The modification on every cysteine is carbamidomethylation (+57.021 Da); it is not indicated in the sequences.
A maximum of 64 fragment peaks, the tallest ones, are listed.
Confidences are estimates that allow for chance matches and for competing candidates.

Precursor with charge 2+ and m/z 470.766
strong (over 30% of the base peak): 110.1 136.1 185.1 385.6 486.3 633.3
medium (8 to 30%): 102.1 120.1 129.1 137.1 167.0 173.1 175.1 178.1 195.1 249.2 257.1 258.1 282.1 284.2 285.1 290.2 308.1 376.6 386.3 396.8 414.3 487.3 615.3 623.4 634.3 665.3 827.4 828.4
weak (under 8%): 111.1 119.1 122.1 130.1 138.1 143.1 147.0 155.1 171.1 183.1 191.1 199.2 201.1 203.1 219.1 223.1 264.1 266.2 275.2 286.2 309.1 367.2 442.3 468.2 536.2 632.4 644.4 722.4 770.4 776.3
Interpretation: LGHFTTVR(+10)
Conf.: almost certain
Next best: none found
Molecular formula: C36[13C]6H67N9[15N]4O11 | Calculated mass: 939.5166 Da | Bonds covered: 6 of 7 | Neutral mass: 939.517 Da | Order taken from the database: none
Assigned peaks: {"imm. H": 110.1, "imm. F": 120.1, "a2": 143.1, "y1-H2O": 167.0, "b2": 171.1, "y1": 185.1, "y2-H2O": 266.2, "y2": 284.2, "b3-H2O": 290.2, "b3": 308.1, "y3-H2O": 367.2, "y6++": 385.6, "y7++": 414.3, "y4": 486.3, "y4 iso1": 487.3, "y5-H2O": 615.3, "y5": 633.3, "y5 iso1": 634.3, "y6": 770.4, "y7": 827.4}

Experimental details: organism=Homo sapiens. Measured on Orbitrap Fusion. Fragment m/z values are accurate only to about 0.5.